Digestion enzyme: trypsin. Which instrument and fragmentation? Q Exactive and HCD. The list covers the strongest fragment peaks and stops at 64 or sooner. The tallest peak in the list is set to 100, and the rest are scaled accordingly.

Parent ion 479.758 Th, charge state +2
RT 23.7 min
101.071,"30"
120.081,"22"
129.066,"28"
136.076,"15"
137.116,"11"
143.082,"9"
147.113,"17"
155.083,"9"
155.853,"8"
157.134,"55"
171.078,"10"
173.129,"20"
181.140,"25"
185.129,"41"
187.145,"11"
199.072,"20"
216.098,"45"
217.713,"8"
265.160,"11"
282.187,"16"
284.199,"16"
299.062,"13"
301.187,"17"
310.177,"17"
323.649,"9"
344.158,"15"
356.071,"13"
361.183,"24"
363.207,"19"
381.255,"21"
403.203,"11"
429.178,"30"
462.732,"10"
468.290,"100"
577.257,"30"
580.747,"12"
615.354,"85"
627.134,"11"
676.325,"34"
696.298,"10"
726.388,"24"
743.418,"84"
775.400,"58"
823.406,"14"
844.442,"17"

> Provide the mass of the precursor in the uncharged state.
957.501 Da, found by subtracting 1.00728 from the m/z and multiplying the difference by 2.

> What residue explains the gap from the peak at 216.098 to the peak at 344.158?
Delta = 128.060; match: glutamine (Q) (residue mass 128.059).

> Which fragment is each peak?
y1 181.140 | y2 282.187 | y3 381.255 | y4 468.290 | y5 615.354 | y6 743.418 | b2 216.098 | b3 344.158 | y2-NH3 265.160 | y6-NH3 726.388 | y6-H2O 2+ 363.207 | b2-NH3 199.072 | imm(Q) 101.071 | imm(F) 120.081

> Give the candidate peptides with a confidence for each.
TNQFSVTR(+6), 0.99

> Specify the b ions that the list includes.
b2 and b3.

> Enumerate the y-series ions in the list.
y1, y2, y3, y4, y5 and y6.